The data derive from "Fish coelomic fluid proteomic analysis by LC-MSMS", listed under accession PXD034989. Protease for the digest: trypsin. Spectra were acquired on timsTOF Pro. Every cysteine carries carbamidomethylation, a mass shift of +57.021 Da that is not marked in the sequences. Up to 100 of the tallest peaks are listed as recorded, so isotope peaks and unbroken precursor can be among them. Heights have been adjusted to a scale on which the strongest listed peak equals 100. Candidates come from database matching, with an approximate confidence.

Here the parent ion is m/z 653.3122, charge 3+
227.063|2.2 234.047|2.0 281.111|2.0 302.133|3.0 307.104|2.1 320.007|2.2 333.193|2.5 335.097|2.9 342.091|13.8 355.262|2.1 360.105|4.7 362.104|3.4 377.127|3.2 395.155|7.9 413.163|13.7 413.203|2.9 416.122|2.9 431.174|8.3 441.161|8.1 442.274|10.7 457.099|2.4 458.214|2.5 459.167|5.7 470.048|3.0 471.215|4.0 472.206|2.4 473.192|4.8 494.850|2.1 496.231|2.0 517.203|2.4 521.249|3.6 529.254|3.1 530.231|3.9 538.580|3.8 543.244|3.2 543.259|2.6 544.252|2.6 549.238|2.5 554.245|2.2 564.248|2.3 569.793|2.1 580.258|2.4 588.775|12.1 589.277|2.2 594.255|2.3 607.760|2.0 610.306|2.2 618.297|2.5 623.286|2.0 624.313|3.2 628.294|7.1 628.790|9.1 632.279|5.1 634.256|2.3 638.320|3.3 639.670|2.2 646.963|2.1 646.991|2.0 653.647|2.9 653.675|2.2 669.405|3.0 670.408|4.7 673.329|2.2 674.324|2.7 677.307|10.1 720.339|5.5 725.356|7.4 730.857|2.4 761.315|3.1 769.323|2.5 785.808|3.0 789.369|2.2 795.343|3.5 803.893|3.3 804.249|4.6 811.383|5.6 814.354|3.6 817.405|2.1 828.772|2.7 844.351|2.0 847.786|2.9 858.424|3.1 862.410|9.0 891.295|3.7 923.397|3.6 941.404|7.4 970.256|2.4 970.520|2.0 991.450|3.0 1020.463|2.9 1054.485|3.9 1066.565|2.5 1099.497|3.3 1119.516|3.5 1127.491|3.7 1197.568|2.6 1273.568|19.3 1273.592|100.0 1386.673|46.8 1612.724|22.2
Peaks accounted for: y2 (333.193), y4 (624.313), y5 (725.356), y6 (862.410), y7 (991.450), y7++ (496.231), y8 (1119.516), y9++ (588.775), y10 (1273.592), y11 (1386.673), b3 (360.105), b4 (459.167), y9-NH3++ (580.258), y10-H2O++ (628.294), y10-NH3++ (628.790), b2-H2O (227.063), b3-H2O (342.091), b4-H2O (441.161), b5-H2O (554.245), a4 (431.174), internal-HTYQ (530.231), internal-PGQEH (549.238), y9++ isotope (589.277)
Ranked matches:
* EDDVILPGQEHTYQWK 99%
PTMs: none
Chemical formula: C88H128N22O29
Theoretical neutral mass: 1956.9218 Da
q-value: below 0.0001